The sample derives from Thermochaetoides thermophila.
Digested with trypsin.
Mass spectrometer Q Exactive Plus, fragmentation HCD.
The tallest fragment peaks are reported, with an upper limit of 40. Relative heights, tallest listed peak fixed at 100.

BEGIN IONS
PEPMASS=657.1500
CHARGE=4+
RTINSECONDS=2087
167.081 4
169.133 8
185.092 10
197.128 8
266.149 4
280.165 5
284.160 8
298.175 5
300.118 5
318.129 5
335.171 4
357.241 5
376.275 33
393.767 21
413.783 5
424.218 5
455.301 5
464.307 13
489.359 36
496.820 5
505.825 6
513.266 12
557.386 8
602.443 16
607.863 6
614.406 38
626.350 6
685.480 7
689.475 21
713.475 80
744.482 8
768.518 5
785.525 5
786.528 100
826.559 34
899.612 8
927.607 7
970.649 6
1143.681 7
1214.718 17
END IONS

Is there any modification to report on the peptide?
Yes, specifically a TMT 6/10/11-plex tag on the N-terminus and a TMT 6/10/11-plex tag on K22.

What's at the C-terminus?
Residue: lysine (K).

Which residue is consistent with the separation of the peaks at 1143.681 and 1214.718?
Gap 71.037: alanine (A), residue mass 71.037.

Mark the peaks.
376.28 (y1 +K(tmt)), 489.36 (y2 +L), 602.44 (y3 +L), 689.48 (y4 +S), 786.53 (y5 +P), 393.77 (y5++), 899.61 (y6 +L), 970.65 (y7 +A), 557.39 (b3 +(tmt)-TLL), 614.41 (b4 +G), 713.48 (b5 +V), 826.56 (b6 +I), 927.61 (b7 +T), 1143.68 (b9 +TD), 1214.72 (b10 +A), 768.52 (y5-H2O), 685.48 (a5), 167.08 (PS-H2O internal), 169.13 (PV-CO internal), 185.09 (PS internal), 197.13 (PV internal), 266.15 (PVS-H2O internal), 280.17 (LPS-H2O internal), 284.16 (PVS internal), 298.18 (LPS internal), 300.12 (TTD-H2O internal), 318.13 (TTD internal), 513.27 (PVSSAA internal)

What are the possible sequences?
(tmt)-TLLGVITTDAPVSSAALPSLLK(tmt), 0.99

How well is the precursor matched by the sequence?
From the calculated m/z, 657.1515, an error of -2.3 ppm follows.

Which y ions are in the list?
y1, y2, y3, y4, y5, y6 and y7.